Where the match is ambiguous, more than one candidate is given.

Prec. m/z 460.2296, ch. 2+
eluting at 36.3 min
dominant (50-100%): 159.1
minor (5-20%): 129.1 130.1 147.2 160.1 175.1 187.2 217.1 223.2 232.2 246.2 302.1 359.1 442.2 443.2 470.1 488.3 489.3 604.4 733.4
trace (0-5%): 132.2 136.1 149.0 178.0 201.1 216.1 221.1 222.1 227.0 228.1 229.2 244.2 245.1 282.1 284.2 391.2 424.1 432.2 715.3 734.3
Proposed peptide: SVEDGWVK (0.99)
Mods: none | Molecular formula: C41H62N10O14 | Calculated mass: 918.4447 Da | Precursor mass error: -0.1 ppm | Matched intensity: 33% | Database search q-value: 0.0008 | Species: Mycolicibacterium smegmatis | Precursor neutral mass: 918.445 Da | Order not fixed by the main ion series: S1-V2
Peak identities:
y1-H2O: 129.1
y1-NH3: 130.1
y1: 147.2
b2: 187.2
y2-H2O: 228.1
y2-NH3: 229.2
y2: 246.2
y3: 432.2
b5-H2O: 470.1
b5: 488.3
y4: 489.3
y5: 604.4
y6-H2O: 715.3
y6: 733.4
y6+i: 734.3

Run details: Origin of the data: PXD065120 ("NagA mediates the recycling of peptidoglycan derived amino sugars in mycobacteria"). The sample originates from Mycolicibacterium smegmatis. Experimental condition: material: whole cells; medium: Middlebrook 7H9; time: mid-exponential phase (OD600 0.8); genotype: nagA deletion mutant. Proteins were cut into peptides with trypsin. The spectra were recorded on Orbitrap Fusion. Fragment masses are of low resolution, good to about 0.5 m/z.